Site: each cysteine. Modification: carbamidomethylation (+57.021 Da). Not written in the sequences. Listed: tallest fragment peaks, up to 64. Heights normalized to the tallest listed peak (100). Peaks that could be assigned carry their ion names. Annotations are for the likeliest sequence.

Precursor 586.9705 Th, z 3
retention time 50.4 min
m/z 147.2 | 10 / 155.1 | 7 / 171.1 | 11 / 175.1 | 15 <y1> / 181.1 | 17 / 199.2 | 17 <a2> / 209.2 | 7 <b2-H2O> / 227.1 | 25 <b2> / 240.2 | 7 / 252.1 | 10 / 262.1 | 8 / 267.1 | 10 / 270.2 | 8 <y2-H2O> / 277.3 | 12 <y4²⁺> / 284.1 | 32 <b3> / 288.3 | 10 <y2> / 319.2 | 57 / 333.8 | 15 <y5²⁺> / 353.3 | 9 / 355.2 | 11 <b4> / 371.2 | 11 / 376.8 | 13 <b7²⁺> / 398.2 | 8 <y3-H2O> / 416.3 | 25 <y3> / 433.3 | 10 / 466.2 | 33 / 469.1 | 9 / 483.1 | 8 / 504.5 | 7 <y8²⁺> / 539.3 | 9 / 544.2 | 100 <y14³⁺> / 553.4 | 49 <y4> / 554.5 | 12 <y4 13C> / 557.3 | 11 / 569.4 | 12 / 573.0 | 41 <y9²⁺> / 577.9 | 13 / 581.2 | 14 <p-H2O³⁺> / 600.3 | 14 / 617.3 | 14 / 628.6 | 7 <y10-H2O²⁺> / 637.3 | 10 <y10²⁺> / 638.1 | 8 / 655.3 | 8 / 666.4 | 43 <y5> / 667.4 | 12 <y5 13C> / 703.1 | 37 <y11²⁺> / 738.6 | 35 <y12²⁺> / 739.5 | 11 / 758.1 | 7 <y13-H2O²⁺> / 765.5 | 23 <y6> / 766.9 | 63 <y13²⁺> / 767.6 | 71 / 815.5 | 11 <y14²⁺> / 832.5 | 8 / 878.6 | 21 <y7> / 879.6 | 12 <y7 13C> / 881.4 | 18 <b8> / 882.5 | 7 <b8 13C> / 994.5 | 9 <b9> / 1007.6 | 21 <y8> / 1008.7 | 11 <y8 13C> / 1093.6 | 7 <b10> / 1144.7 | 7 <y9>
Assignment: [Formyl]-TPGAMEHELVLHQLR
ID confidence: leaning, 75%
Competing matches: T[Formyl]PGAMEHELVLHQLR [doubtful, 10%]
The peaks do not settle the modification site.
Precursor neutral mass: 1757.890 Da

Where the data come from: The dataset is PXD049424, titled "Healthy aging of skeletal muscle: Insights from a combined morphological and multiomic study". Sample from Homo sapiens. Experimental condition: material: skeletal muscle biopsy; clinical group: healthy (no neuromuscular disorder); extract: whole tissue protein lysate, tryptic digest. Protein digestion was performed with trypsin. Instrument used: Orbitrap Fusion Lumos. Fragmentation used: HCD. The fragment scans are low resolution (about ±0.5 m/z).